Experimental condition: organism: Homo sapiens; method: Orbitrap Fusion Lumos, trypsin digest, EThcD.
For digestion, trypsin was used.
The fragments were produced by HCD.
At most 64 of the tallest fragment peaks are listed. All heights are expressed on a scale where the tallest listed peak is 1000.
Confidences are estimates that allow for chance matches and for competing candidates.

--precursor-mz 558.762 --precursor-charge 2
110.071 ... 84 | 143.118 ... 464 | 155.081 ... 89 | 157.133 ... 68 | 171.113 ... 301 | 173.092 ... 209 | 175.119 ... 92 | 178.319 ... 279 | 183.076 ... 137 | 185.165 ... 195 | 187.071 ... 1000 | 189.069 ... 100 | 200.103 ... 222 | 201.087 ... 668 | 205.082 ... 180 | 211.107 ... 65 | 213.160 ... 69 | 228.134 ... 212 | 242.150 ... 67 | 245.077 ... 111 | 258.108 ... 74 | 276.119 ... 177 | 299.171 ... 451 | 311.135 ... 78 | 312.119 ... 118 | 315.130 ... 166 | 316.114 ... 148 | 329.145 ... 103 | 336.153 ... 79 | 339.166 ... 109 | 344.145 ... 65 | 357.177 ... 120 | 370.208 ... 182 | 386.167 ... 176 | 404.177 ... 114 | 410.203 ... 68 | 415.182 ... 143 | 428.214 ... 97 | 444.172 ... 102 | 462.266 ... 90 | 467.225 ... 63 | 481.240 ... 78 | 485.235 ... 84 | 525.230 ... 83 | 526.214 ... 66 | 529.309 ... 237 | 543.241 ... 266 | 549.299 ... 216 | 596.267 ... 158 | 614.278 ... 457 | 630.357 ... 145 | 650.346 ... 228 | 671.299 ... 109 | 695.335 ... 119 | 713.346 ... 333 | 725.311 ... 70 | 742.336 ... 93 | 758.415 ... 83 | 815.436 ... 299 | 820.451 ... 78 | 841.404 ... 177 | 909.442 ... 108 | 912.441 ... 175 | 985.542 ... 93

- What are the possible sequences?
  GLQADEVQAEG
Assignment confidence: 99%
Other candidates: none found

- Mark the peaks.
  y2-H2O at 187.071, internal-AE at 201.087, a2 at 143.118, b6 at 614.278, b3 at 299.171, b7 at 713.346, b2 at 171.113, internal-QA at 200.103, internal-VQ at 228.134, internal-AE-CO at 173.092, b4 at 370.208, y2 at 205.082, b8 at 841.404, y3 at 276.119, y4-H2O at 386.167, b9 at 912.441, internal-QAD at 315.130, b6-H2O at 596.267, internal-ADE at 316.114, internal-ADEV at 415.182, internal-AE-H2O at 183.076, internal-EVQ at 357.177, b7-H2O at 695.335, y4 at 404.177, internal-DE at 245.077, internal-EVQ-H2O at 339.166, internal-QAE at 329.145, internal-QADE at 444.172, internal-LQAD at 428.214, b5 at 485.235, internal-QAE-H2O at 311.135, y3-H2O at 258.108, internal-LQ at 242.150, internal-DEV at 344.145, b5-H2O at 467.225
Probably mixed in: LVSTHNEAGLTSSLSR [z=3] - y1 at 175.119, b2 at 213.160, y4 at 462.266, y5 at 549.299, y6 at 650.346, y8 at 820.451, b9 at 909.442